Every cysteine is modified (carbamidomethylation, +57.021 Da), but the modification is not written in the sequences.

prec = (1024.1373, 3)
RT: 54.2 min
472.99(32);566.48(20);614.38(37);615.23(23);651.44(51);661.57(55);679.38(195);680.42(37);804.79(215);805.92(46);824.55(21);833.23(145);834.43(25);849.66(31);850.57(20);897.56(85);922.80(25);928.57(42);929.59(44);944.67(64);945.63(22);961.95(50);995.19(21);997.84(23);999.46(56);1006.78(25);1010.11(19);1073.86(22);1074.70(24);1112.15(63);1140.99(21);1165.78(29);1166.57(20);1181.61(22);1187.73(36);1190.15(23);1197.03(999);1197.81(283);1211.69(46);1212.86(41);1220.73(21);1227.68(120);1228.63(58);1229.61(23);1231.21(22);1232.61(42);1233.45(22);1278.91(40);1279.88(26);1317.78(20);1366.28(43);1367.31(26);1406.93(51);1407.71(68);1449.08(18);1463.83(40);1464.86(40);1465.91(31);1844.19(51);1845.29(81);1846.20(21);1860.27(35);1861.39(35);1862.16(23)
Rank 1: unassigned
Measured neutral mass: 3069.390 Da

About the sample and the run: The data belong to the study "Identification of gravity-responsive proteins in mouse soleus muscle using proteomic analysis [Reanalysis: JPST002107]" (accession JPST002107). The analysed material came from Mus musculus. Proteomic study of mouse soleus muscle under altered gravity (spaceflight, hypergravity and hindlimb unloading) to find gravity-responsive proteins linked to muscle and bone loss. Muscles from male C57BL/6J mice were analysed against matched controls, and soluble and insoluble protein fractions appear to have been measured separately. Recorded for this sample: strain: C57BL/6J; material: soleus muscle; treatment: hypergravity. Digestion enzyme: trypsin. Spectra from LTQ Orbitrap Elite. Low-resolution MS/MS; allow 0.5 m/z on fragment masses.